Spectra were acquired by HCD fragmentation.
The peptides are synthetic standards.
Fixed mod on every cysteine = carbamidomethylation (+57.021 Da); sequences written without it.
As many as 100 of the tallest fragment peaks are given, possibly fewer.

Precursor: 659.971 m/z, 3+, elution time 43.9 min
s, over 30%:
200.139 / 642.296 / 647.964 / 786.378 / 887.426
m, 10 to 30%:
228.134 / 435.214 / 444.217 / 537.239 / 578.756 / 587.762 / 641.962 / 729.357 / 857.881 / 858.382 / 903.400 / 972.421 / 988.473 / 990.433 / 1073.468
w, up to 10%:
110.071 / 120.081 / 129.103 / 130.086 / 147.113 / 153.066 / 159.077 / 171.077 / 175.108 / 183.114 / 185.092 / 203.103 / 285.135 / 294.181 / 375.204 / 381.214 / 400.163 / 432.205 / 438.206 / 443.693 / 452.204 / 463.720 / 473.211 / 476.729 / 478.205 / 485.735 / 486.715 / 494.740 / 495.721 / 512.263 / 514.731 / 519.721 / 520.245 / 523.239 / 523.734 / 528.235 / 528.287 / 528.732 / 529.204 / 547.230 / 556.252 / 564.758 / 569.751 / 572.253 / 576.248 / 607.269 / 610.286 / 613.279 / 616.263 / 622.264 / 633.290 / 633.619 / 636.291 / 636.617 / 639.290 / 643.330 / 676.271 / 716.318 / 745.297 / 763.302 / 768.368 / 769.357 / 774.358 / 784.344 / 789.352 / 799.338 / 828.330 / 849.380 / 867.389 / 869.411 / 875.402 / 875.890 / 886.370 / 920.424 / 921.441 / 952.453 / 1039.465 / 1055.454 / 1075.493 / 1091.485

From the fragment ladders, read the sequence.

Given a precursor m/z of 659.971 and a charge of 3+, the neutral mass equals 1976.891 Da.

The y ions, taken from the C-terminus, build up from water plus a proton (19.018):
y1 147.113: +128.095 = K
y2 294.181: +147.068 = F
y3 381.214: +87.033 = S
y4 528.287: +147.073 = F
y6 729.357: +201.070 = perhaps N + S (order unknown)
y7 786.378: +57.021 = G
y8 887.426: +101.048 = T
y9 988.473: +101.047 = T
How far from the last y ion to MH+? 989.43 = unidentified residues

b series, reading in from the N-terminus, initial value a proton (1.007):
b2 228.134: +227.127 = perhaps A + R, or L/I + N, or Q + V (order unknown)
b3 375.204: +147.070 = F
b4 512.263: +137.059 = H
b6 774.358: +262.095 = perhaps D + F, or M + M (order unknown)
b7 903.400: +129.042 = E
b8 990.433: +87.033 = S
b9 1091.485: +101.052 = T

What the steps support is [227.127 Da]FH[262.095 Da]ESTTG[201.070 Da]FSFK; they leave the rest open.

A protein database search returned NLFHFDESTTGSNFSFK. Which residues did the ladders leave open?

227.127 Da is NL, whose residues add up to 227.127.
262.095 Da is FD, whose residues add up to 262.095.
201.070 Da is SN, whose residues add up to 201.075.
The whole peptide comes to 1976.890 Da, against 1976.891 measured.

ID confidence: firm
Fragment assignments: immonium H at 110.071 | immonium F at 120.081 | y(1)-H2O+ at 129.103 | y(1)-NH3+ at 130.086 | y(1)+ at 147.113 | TG internal at 159.077 | TT-CO internal at 175.108 | TT-H2O internal at 185.092 | a(2)+ at 200.139 | TT internal at 203.103 | b(2)+ at 228.134 | FH internal at 285.135 | y(2)+ at 294.181 | b(3)+ at 375.204 | y(3)+ at 381.214 | HFD internal at 400.163 | FHF internal at 432.205 | y(8)-H2O++ at 435.214 | b(7)-NH3++ at 443.693 | y(8)++ at 444.217 | b(7)++ at 452.204 | y(9)-H2O++ at 485.735 | b(8)-H2O++ at 486.715 | y(9)++ at 494.740 | b(8)++ at 495.721 | b(4)+ at 512.263 | y(4)+ at 528.287 | HFDE internal at 529.204 | b(9)-H2O++ at 537.239 | FHFD internal at 547.230 | b(10)-H2O++ at 587.762 | y(6)+ at 729.357 | y(7)-H2O+ at 768.368 | y(7)-NH3+ at 769.357 | b(6)+ at 774.358 | y(7)+ at 786.378 | y(8)-H2O+ at 869.411 | a(7)+ at 875.402 | y(15)++ at 875.890 | b(7)-NH3+ at 886.370 | y(8)+ at 887.426 | b(7)+ at 903.400 | b(8)-H2O+ at 972.421 | y(9)+ at 988.473 | b(8)+ at 990.433 | b(9)-H2O+ at 1073.468 | b(9)+ at 1091.485